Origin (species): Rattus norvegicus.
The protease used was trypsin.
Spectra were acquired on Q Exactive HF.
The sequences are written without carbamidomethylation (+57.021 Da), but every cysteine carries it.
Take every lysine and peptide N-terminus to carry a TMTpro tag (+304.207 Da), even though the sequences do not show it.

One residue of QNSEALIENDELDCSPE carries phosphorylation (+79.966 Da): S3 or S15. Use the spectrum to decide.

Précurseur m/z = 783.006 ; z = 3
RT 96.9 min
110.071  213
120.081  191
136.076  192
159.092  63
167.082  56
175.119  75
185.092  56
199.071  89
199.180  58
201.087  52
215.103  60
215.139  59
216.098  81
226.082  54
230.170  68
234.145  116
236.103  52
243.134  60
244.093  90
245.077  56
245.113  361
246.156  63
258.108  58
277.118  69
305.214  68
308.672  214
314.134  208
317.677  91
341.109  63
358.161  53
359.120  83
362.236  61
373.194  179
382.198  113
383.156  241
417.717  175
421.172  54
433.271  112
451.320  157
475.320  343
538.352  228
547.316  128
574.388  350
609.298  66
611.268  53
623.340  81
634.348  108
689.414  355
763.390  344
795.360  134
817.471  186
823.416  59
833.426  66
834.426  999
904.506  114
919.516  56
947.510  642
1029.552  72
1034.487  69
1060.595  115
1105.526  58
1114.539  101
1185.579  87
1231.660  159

So it is S15: QNSEALIENDELDCS(+79.97)PE. The fragment evidence, b4 at 763.390, b5 at 834.426 and b6 at 947.510, agrees with S15 but not with S3.

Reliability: almost certain
Identified fragments: y2 = 245.113 | cleaved tag = 305.214 | y3-98 = 314.134 | internal END-18 = 341.109 | internal DEL = 358.161 | internal END = 359.120 | b1 = 433.271 | b2 = 547.316 | b3 = 634.348 | b4 = 763.390 | b5 = 834.426 | a6 = 919.516 | b6 = 947.510 | b7 = 1060.595